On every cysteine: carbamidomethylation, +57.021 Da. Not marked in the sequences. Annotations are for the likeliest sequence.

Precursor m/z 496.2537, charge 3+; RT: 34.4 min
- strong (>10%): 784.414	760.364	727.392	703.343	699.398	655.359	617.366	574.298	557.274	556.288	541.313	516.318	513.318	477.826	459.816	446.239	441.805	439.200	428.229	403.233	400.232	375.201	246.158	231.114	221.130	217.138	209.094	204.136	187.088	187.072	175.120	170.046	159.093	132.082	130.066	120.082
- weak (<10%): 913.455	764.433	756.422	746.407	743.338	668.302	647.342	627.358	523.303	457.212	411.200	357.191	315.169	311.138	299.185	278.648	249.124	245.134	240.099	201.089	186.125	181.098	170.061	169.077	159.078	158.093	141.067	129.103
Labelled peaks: y1-NH3+ = 158.093, internal GE-CO = 159.078, W immonium = 159.093, y1+ = 175.120, internal GE = 187.072, internal AE = 201.089, y2+ = 246.158, y5-H2O++ = 278.648, b3+ = 299.185, y3-H2O+ = 357.191, y3+ = 375.201, a4+ = 400.232, b4-NH3+ = 411.200, b4+ = 428.229, y4+ = 446.239, a5+ = 513.318, b5-H2O+ = 523.303, b5+ = 541.313, y5-H2O+ = 556.288, y5-NH3+ = 557.274, y5+ = 574.298, a6+ = 699.398, y6+ = 703.343, b6+ = 727.392, y7-NH3+ = 743.338, a7+ = 756.422, y7+ = 760.364, b7+ = 784.414, b8+ = 913.455
Best hit: RAAELWGEQAEAR, firm
Modified residues: none | Formula: C63H99N21O21 | Calculated mass: 1485.7324 Da | Precursor error: +4.6 ppm | Protein: Golgin subfamily A member 2 (GOLGA2, Q08379) | Taxon: Homo sapiens | Measured neutral mass: 1485.739 Da

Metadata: Derived from Homo sapiens. Fragmentation | HCD.